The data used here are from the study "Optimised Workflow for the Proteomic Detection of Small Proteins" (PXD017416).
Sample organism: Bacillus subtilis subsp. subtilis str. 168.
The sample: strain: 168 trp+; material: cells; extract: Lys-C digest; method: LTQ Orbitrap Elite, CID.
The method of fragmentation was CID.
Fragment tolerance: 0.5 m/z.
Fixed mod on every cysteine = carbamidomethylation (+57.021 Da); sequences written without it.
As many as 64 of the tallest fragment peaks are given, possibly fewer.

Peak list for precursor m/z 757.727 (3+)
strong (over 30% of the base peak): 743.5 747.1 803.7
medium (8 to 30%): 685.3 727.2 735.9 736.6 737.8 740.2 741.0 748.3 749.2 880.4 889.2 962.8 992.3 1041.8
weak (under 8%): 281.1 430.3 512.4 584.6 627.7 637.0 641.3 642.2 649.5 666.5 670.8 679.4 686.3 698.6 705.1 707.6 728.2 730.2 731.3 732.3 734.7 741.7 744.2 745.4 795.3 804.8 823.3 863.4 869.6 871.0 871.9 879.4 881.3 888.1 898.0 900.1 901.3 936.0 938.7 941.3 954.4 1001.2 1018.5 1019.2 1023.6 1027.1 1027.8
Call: AFEFK[+43.0058]LPDIGEGIHEGEIVK (0.35); something else (0.65)
Measured neutral mass: 2270.159 Da
Fragment assignments: 685.3 y18 3+, 747.1 y14 2+, 803.7 y15 2+, 880.4 y16-H2O 2+ or y16-NH3 2+, 889.2 y16 2+, 962.8 y17 2+, 1027.1 y18 2+